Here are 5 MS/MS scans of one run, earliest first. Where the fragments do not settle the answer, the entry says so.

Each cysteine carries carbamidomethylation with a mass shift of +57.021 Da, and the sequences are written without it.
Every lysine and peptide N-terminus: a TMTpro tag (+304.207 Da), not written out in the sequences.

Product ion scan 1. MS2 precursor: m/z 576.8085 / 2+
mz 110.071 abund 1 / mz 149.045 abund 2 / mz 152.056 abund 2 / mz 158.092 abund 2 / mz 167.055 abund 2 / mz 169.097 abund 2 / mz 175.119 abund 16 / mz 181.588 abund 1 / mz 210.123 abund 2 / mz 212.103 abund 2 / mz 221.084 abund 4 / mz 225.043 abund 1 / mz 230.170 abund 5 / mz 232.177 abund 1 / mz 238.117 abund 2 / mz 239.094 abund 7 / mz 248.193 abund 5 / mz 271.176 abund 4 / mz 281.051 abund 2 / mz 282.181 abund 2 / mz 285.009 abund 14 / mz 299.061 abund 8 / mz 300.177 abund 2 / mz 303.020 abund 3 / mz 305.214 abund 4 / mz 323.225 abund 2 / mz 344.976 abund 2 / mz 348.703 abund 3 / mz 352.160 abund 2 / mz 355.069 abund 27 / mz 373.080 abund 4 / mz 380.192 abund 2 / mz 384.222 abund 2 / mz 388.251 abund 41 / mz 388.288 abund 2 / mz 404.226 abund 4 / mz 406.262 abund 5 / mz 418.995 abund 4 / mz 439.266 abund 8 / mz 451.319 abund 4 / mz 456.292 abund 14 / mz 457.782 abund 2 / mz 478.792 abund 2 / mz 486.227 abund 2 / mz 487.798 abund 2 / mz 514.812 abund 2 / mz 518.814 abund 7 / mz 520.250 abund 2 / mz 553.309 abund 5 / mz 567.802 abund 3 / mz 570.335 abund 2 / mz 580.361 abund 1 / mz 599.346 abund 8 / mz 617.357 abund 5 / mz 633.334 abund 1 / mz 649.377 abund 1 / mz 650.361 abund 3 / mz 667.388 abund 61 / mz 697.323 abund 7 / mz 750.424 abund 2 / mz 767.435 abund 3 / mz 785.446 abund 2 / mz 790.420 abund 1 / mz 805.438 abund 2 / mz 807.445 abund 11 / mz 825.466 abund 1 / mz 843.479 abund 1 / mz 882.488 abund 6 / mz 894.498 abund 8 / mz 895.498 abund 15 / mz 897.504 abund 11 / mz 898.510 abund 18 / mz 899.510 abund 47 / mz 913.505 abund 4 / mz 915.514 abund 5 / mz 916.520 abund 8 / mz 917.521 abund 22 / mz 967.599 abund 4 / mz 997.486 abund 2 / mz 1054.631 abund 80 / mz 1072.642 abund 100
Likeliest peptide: T[Phospho]PNPALR (firm, 99%)
Calculated mass: 1151.6025 Da; Error: -0.0 ppm; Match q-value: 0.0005
Peak labels: 175.119 (y(1)), 456.292 (y(4)), 570.335 (y(5)), 667.388 (y(6)), 486.227 (b(1)), 697.323 (b(3)), 158.092 (y(1)-NH3), 271.176 (y(2)-NH3), 439.266 (y(4)-NH3), 553.309 (y(5)-NH3), 650.361 (y(6)-NH3), 599.346 (b(3)-H3PO4), 767.435 (b(5)-H3PO4), 567.802 (precursor-H2O(2+)), 305.214 (tag ion)

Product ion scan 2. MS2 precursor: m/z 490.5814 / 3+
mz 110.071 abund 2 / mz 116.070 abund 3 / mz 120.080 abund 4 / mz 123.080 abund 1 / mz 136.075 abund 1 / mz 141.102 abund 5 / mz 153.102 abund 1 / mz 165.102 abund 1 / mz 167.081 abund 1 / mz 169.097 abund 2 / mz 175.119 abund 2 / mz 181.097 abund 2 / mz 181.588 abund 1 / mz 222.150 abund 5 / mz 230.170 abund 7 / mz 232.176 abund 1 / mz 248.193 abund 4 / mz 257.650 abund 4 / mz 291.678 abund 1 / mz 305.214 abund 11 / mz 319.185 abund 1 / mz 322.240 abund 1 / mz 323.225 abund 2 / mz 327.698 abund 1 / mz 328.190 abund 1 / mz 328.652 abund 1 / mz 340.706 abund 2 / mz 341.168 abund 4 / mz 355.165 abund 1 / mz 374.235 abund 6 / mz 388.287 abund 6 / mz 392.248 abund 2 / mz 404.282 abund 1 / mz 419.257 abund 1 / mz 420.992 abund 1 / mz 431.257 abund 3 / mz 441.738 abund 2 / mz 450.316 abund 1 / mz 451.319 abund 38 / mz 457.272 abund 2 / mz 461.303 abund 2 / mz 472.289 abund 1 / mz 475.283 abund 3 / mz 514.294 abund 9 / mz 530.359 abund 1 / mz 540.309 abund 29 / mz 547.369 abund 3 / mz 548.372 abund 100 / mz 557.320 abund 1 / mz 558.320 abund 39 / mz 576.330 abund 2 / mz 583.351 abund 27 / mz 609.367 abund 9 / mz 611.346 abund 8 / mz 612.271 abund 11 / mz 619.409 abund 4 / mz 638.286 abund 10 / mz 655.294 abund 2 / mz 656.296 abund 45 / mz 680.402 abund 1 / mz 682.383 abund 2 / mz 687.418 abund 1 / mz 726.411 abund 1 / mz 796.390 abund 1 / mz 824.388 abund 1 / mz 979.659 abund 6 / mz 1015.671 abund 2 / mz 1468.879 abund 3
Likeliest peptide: ST[Phospho]T[Phospho]PAPK (good, 90%); S[Phospho]TT[Phospho]PAPK (speculative, 10%)
The peaks do not settle the modification site.
Calculated mass: 1468.7225 Da; Error: -0.1 ppm; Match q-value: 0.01
Peak labels (best match): 451.319 (y(1)), 548.372 (y(2)), 619.409 (y(3)), 392.248 (b(1)), 530.359 (y(2)-H2O), 475.283 (b(2)-H3PO4), 656.296 (b(3)-H3PO4), 824.388 (b(5)-H3PO4), 141.102 (PA-CO internal), 169.097 (PA internal), 305.214 (tag ion)

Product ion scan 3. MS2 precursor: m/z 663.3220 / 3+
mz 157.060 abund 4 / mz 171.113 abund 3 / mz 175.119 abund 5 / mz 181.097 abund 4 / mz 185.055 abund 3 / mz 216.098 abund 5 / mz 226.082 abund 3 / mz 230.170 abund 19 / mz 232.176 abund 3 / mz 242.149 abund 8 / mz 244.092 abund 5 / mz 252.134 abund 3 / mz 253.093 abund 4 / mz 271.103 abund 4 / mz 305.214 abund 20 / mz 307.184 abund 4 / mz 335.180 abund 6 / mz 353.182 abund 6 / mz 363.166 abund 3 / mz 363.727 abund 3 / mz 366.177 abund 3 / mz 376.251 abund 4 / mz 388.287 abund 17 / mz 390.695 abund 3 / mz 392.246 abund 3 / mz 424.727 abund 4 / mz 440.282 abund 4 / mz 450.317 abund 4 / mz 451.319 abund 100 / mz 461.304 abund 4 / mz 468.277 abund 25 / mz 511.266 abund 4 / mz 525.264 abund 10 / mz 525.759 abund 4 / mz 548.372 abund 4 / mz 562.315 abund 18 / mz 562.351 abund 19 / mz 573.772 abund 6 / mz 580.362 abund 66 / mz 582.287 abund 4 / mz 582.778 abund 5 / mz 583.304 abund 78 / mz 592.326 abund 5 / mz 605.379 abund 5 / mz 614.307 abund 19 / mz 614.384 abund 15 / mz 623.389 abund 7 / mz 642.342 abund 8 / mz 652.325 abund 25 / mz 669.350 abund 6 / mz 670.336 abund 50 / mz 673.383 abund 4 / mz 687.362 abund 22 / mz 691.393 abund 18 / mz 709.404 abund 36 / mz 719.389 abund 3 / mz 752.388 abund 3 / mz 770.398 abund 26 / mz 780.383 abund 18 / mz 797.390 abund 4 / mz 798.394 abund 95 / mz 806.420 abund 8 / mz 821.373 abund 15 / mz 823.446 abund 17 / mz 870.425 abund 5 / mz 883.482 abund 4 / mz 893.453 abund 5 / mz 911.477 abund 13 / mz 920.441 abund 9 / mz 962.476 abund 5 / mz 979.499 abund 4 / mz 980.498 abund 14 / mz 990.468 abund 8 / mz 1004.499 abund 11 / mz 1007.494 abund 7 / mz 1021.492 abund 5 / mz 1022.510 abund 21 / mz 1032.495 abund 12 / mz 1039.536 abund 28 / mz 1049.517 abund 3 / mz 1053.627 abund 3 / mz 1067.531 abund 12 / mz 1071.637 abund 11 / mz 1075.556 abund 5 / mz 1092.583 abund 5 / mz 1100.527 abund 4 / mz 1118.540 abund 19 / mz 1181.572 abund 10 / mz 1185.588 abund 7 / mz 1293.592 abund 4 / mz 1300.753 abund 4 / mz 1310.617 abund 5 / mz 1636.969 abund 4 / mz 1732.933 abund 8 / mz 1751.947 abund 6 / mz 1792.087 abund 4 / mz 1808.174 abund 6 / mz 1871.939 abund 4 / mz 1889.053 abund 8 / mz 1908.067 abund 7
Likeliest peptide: YDSQLS[Phospho]SNEEK (fair, 65%); YDSQLSS[Phospho]NEEK (speculative, 30%)
The peaks do not settle the modification site.
Peak labels (best match): 451.319 (y(1)), 580.362 (y(2)), 709.404 (y(3)), 823.446 (y(4)), 468.277 (b(1)), 583.304 (b(2)), 670.336 (b(3)), 798.394 (b(4)), 911.477 (b(5)), 562.351 (y(2)-H2O), 691.393 (y(3)-H2O), 806.420 (y(4)-NH3), 979.499 (y(6)-H3PO4), 1092.583 (y(7)-H3PO4), 652.325 (b(3)-H2O), 780.383 (b(4)-H2O), 980.498 (b(6)-H3PO4), 1067.531 (b(7)-H3PO4), 1181.572 (b(8)-H3PO4), 1310.617 (b(9)-H3PO4), 440.282 (a(1)), 642.342 (a(3)), 770.398 (a(4)), 883.482 (a(5)), 216.098 (SQ internal), 226.082 (NE-H2O internal), 242.149 (QL internal), 244.092 (NE internal), 305.214 (tag ion)

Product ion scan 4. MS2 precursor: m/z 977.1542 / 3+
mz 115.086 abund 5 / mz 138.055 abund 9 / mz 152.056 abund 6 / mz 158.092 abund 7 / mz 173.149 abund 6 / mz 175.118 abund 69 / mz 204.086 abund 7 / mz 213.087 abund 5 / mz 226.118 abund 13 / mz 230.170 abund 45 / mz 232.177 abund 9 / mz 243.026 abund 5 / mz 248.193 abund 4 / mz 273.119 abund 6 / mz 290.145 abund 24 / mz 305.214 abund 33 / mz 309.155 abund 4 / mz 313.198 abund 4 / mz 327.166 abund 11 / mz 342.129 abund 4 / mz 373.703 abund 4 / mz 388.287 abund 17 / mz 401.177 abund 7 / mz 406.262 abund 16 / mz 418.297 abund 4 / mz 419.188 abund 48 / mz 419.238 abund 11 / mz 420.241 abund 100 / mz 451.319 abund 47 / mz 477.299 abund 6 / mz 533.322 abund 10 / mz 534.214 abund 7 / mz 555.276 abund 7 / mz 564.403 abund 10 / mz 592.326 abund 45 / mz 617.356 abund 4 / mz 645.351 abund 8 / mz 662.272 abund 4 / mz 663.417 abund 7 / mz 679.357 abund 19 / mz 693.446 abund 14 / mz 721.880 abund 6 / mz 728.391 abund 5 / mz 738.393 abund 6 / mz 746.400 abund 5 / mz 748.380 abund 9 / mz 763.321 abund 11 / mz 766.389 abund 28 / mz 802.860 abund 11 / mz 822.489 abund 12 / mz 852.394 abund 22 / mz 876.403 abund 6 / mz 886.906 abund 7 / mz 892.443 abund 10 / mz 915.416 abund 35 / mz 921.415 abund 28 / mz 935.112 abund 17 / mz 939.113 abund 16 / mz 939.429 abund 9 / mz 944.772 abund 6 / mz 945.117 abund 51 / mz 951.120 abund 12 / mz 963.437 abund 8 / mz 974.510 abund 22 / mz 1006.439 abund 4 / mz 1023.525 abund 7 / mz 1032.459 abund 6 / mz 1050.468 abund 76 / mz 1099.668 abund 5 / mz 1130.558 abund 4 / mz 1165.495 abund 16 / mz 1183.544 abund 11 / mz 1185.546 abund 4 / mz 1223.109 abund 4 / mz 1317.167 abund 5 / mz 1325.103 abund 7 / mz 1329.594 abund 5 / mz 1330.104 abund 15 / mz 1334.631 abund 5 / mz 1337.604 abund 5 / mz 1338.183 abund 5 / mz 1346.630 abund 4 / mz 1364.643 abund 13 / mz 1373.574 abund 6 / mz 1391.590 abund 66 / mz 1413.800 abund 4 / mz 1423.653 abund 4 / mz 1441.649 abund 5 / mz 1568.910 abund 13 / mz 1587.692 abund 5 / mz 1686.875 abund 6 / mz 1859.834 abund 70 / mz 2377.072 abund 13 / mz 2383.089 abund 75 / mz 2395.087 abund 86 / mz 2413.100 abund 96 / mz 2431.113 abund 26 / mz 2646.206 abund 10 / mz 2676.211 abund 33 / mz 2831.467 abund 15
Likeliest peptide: TADSSPDT[Phospho]SDNEAKEEIK (tentative, 55%); TADSSPDTS[Phospho]DNEAKEEIK (speculative, 20%); TADSS[Phospho]PDTSDNEAKEEIK (speculative, 10%)
The peaks do not settle the modification site.
Peak labels (best match): 451.319 (y(1)), 564.403 (y(2)), 693.446 (y(3)), 822.489 (y(4)), 663.417 (y(6)(2+)), 1568.910 (y(8)), 406.262 (b(1)), 477.299 (b(2)), 592.326 (b(3)), 679.357 (b(4)), 766.389 (b(5)), 748.380 (b(5)-H2O), 738.393 (a(5)), 305.214 (tag ion)

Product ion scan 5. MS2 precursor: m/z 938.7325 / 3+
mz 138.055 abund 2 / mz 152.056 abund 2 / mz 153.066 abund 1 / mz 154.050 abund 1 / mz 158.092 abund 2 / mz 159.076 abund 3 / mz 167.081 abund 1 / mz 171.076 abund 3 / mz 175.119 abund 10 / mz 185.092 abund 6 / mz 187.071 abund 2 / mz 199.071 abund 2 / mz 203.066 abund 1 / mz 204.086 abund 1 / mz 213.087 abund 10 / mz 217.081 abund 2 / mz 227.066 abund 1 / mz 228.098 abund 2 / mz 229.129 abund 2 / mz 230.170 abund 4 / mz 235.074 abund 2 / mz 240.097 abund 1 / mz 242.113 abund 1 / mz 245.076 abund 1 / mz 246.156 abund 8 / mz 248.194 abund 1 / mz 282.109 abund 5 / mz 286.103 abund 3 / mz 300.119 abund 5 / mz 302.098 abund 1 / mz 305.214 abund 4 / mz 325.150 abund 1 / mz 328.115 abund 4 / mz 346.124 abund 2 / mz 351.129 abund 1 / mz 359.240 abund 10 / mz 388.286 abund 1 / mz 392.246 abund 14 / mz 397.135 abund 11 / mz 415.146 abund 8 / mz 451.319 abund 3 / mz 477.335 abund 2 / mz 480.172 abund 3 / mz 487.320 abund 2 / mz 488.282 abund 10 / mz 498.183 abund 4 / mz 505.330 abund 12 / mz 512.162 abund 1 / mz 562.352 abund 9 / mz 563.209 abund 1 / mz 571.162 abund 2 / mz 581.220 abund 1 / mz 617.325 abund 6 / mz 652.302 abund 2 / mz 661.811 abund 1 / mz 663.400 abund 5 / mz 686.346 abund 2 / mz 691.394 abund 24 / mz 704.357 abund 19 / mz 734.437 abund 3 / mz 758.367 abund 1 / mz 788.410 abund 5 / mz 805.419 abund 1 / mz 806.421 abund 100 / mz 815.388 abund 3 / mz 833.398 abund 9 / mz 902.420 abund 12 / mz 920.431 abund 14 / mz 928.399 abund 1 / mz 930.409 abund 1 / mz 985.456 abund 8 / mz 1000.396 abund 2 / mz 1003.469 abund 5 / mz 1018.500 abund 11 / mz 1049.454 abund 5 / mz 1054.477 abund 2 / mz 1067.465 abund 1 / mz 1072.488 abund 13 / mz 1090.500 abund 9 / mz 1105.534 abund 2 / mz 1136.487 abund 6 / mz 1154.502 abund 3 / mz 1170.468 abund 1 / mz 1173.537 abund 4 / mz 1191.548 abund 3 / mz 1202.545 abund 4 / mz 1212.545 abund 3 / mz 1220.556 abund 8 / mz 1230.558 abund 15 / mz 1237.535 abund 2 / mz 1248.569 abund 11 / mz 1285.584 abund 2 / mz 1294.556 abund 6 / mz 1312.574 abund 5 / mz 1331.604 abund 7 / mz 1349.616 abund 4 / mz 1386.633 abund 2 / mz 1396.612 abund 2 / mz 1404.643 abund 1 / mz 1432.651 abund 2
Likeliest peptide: SLGEDPDSDT[Phospho]TGTSM[Oxidation]SESEELAR (tentative, 45%); SLGEDPDSDTT[Phospho]GTSM[Oxidation]SESEELAR (speculative, 15%); SLGEDPDSDTTGTSM[Oxidation]S[Phospho]ESEELAR (speculative, 15%); SLGEDPDSDTTGTS[Phospho]M[Oxidation]SESEELAR (speculative, 10%)
The peaks do not settle the modification site.
Peak labels (best match): 175.119 (y(1)), 246.156 (y(2)), 359.240 (y(3)), 488.282 (y(4)), 617.325 (y(5)), 704.357 (y(6)), 833.398 (y(7)), 920.431 (y(8)), 1067.465 (y(9)), 1154.502 (y(10)), 1312.574 (y(12)), 392.246 (b(1)), 505.330 (b(2)), 562.352 (b(3)), 691.394 (b(4)), 806.421 (b(5)), 1018.500 (b(7)), 1105.534 (b(8)), 1220.556 (b(9)), 158.092 (y(1)-NH3), 229.129 (y(2)-NH3), 686.346 (y(6)-H2O), 815.388 (y(7)-H2O), 902.420 (y(8)-H2O), 1003.469 (y(9)-CH4SO), 1049.454 (y(9)-H2O), 1090.500 (y(10)-CH4SO), 1136.487 (y(10)-H2O), 1191.548 (y(11)-CH4SO), 1237.535 (y(11)-H2O), 1248.569 (y(12)-CH4SO), 1294.556 (y(12)-H2O), 1349.616 (y(13)-CH4SO), 487.320 (b(2)-H2O), 788.410 (b(5)-H2O), 1202.545 (b(9)-H2O), 1404.643 (b(11)-H3PO4), 477.335 (a(2)), 663.400 (a(4)), 159.076 (TG internal), 185.092 (DP-CO internal), 187.071 (GE internal), 199.071 (SE-H2O internal), 203.066 (DS internal), 213.087 (DP internal), 217.081 (SE internal), 227.066 (ED-H2O internal), 235.074 (SM[Oxidation] internal), 245.076 (ED internal), 282.109 (PDS-H2O internal), 300.119 (PDS internal), 302.098 (GED internal), 328.115 (DPD internal), 346.124 (ESE internal), 415.146 (DPDS internal), 305.214 (tag ion)

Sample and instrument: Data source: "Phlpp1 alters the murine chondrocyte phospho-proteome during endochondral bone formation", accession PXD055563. Organism(s): Mus musculus. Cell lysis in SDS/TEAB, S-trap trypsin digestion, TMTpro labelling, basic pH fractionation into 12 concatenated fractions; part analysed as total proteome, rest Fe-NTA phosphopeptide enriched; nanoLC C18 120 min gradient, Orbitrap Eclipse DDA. Peptides were generated by digestion with trypsin.